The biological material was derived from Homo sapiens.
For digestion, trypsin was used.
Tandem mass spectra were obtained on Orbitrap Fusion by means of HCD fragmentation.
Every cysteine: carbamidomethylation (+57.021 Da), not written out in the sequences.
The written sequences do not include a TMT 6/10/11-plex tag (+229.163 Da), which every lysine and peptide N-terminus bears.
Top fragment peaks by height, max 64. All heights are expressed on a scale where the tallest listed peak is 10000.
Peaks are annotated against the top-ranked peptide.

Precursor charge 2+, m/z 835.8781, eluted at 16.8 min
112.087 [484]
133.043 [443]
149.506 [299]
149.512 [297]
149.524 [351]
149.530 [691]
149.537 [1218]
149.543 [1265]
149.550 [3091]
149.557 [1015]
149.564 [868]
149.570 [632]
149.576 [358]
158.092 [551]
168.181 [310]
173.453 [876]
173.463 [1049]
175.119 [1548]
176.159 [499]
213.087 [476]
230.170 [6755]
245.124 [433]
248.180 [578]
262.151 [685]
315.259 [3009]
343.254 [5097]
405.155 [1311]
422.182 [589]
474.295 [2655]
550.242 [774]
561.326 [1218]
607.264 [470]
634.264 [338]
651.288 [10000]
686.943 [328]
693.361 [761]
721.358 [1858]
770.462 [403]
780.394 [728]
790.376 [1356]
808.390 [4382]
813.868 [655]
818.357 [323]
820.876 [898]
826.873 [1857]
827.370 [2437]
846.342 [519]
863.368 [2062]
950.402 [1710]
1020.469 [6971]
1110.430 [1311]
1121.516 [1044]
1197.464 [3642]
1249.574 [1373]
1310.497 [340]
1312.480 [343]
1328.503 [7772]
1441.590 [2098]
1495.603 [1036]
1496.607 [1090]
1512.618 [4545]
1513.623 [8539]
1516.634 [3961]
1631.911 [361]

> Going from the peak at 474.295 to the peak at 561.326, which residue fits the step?
The residue mass of serine (S) is 87.032, which matches the gap of 87.031.

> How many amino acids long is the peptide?
Number of residues: 12.

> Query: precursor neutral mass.
1669.742 Da, i.e. (m/z − 1.00728) × 2.

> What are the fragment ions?
Imm-R-NH3	112.087
Imm-C(cam)	133.043
y1-NH3	158.092
y1	175.119
int. PD	213.087
intact tag	230.170
y2-NH3	245.124
y2	262.151
a1	315.259
b1	343.254
y3-NH3	405.155
y3	422.182
b2	474.295
y4	550.242
b3	561.326
y5-NH3	634.264
y5	651.288
a4	693.361
b4	721.358
a5	780.394
b5-H2O	790.376
b5	808.390
precursor-H2O++	826.873
precursor-NH3++	827.370
y7-NH3	846.342
y7	863.368
y8	950.402
b7	1020.469
y9	1110.430
b8	1121.516
y10	1197.464
b9	1249.574
y11-H2O	1310.497
y11	1328.503

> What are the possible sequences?
#1 IMSCSPDTQCSR (prob. 99%)